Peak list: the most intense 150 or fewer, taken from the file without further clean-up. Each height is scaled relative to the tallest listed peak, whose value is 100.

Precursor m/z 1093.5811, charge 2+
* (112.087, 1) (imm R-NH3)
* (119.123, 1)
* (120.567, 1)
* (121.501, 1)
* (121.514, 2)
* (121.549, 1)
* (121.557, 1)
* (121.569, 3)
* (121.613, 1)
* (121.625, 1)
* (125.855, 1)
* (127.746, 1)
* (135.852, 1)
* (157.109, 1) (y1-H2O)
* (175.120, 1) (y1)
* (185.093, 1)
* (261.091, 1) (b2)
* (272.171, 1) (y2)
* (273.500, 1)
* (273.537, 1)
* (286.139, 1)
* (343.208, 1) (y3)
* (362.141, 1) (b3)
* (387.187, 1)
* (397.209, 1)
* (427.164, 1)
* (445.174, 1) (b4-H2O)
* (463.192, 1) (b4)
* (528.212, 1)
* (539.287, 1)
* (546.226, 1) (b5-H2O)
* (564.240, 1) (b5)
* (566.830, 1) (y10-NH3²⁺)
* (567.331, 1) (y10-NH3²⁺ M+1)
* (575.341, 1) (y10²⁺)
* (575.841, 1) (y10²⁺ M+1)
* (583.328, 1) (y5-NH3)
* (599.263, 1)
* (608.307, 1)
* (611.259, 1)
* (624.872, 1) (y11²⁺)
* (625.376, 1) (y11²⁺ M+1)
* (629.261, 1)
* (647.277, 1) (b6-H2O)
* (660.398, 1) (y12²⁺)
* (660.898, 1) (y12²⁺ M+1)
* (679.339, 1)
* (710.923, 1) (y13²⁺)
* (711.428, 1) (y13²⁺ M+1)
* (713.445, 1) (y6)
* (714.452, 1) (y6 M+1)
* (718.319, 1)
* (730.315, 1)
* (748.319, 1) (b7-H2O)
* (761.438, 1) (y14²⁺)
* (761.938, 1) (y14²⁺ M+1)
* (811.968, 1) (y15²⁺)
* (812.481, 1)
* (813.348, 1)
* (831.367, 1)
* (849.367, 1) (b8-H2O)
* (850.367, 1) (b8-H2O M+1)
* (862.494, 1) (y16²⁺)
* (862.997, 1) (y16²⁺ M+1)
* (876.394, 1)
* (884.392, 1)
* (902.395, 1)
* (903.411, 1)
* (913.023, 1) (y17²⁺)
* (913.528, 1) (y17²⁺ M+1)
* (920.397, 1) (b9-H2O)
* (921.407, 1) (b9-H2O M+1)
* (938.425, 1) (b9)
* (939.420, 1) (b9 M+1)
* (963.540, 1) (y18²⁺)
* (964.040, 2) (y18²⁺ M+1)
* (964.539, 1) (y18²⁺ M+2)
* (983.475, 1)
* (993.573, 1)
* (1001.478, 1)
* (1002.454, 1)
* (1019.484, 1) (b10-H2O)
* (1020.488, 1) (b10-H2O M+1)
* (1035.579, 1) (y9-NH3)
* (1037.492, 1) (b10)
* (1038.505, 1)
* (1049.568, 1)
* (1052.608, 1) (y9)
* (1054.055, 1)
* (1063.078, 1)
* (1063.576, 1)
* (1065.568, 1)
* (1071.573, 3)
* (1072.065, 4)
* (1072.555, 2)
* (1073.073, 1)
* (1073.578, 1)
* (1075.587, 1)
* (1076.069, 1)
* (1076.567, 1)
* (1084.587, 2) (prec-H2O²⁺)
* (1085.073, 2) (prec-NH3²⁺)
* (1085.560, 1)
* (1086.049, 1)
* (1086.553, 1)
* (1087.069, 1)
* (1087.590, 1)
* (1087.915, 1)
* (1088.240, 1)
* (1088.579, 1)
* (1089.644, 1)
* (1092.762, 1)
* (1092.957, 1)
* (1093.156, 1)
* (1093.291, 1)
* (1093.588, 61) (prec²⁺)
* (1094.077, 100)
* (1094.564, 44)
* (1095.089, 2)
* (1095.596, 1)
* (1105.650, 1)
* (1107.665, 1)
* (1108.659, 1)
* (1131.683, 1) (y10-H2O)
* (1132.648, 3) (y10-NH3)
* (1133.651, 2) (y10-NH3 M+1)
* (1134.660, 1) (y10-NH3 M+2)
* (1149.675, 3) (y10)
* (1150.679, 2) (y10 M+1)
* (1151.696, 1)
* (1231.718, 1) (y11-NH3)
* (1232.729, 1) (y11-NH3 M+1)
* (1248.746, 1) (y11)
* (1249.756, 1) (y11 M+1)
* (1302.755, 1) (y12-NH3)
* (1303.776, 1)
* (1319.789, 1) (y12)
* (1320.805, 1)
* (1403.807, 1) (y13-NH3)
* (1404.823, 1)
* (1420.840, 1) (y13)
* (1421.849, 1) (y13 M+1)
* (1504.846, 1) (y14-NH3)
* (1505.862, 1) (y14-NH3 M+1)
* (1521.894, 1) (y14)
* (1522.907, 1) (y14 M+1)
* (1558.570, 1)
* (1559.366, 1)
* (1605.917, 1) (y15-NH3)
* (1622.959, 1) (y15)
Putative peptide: METTTTTTAVPPLELTRAPR - 99%
Explained intensity: 34%
Bonds covered: 14 of 19
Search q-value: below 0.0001
Source protein: Replicative DNA helicase (Amuc_0427, B2UNF3)
Organism: Akkermansia muciniphila

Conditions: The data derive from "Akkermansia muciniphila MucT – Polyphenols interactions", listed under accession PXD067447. The material is from Akkermansia muciniphila ATCC BAA-835. Conditions of this sample: strain: MucT (ATCC BAA-835); material: cells; medium: basal medium; treatment: vehicle control; time: 21 h. Protein cleavage by trypsin. The fragmentation method was HCD, and the measurements were made on Orbitrap Exploris 480.